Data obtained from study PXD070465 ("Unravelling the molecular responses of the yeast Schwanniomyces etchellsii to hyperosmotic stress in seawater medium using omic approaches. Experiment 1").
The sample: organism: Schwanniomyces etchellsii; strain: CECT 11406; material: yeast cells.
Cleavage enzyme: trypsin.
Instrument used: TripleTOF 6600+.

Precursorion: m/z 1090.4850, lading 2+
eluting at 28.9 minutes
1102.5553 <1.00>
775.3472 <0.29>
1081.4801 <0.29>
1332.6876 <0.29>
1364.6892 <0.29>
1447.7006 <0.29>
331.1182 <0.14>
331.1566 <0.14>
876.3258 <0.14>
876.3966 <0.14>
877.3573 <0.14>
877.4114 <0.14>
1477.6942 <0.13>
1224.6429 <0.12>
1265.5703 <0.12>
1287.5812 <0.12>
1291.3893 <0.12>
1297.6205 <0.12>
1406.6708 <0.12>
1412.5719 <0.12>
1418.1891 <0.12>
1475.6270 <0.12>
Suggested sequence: FGYSYDDMVILTDDQNQR - tentative, 60% or something else - tentative, 40%
Observed mass: 2178.955 Da
Annotated peaks: y6 775.3472, y7 876.3966, precursor-H2O^2 1081.4801, y9 1102.5553, y12 1447.7006